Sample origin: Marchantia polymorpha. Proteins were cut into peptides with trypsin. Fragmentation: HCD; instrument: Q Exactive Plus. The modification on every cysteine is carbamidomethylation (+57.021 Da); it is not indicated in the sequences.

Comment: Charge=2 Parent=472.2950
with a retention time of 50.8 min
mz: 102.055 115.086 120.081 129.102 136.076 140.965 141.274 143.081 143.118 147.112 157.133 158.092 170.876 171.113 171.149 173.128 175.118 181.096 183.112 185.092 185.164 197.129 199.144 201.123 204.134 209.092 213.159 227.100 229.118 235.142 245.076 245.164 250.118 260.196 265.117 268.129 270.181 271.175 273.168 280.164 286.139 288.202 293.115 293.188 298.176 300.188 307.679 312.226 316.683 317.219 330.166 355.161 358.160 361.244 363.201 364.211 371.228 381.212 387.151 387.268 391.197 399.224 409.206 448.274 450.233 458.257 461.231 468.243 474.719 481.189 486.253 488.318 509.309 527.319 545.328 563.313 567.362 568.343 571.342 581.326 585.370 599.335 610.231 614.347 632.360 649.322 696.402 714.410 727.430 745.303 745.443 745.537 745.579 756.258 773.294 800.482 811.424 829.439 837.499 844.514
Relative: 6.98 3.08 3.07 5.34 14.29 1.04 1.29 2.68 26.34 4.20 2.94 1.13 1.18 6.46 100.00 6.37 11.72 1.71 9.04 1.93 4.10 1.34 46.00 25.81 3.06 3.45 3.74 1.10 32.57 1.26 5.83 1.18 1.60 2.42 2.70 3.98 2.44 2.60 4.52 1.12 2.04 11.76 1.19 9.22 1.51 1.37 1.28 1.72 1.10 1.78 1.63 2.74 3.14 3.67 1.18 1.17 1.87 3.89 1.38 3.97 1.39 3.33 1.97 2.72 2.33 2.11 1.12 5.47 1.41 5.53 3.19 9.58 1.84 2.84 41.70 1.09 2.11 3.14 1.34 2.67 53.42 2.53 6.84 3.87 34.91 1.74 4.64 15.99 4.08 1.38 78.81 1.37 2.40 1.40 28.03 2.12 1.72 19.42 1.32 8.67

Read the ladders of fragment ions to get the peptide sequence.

The uncharged mass of the precursor at m/z 472.2950 (2+) is 942.575 Da.

y ladder, starting at 19.018 for water plus a proton, read from the C-terminus:
y1 147.112: +128.094 = K
y2 260.196: +113.084 = L/I
y3 361.244: +101.048 = T
y4 448.274: +87.030 = S
y5 545.328: +97.054 = P
y6 632.360: +87.032 = S
y7 745.443: +113.083 = L/I
y8 844.514: +99.071 = V
Delta (MH+ - last y): 99.07 = V

b ions read from the N-terminal end; the starting point is a proton (1.007):
b2 199.144: +198.137 = maybe V + V
b3 312.226: +113.082 = L/I

Match = VVISPSTLK, mass (calc.) = 942.575 Da. The mass differences alone cannot distinguish L from I.

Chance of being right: 99%
Explained peaks: 129.102 -> y(1)-H2O; 147.112 -> y(1); 171.149 -> a(2); 173.128 -> internal-IS-CO; 183.112 -> internal-IS-H2O; 185.092 -> internal-SP; 185.164 -> internal-VI-CO; 199.144 -> b(2); 201.123 -> internal-IS; 213.159 -> internal-VI; 260.196 -> y(2); 268.129 -> internal-PST-H2O; 273.168 -> y(5)^2+; 280.164 -> internal-ISP-H2O; 286.139 -> internal-PST; 298.176 -> internal-ISP; 300.188 -> internal-VIS; 307.679 -> y(6)-H2O^2+; 312.226 -> b(3); 316.683 -> y(6)^2+; 361.244 -> y(3); 399.224 -> internal-PSTL; 448.274 -> y(4); 527.319 -> y(5)-H2O; 545.328 -> y(5); 614.347 -> y(6)-H2O; 632.360 -> y(6); 727.430 -> y(7)-H2O; 745.443 -> y(7); 844.514 -> y(8)
Probable co-eluting peptide: LDEPTVLR, 2+, precursor 471.77. Ions: 175.118 -> y(1); 229.118 -> b(2); 288.202 -> y(2); 358.160 -> b(3); 387.268 -> y(3); 488.318 -> y(4); 585.370 -> y(5); 714.410 -> y(6); 829.439 -> y(7)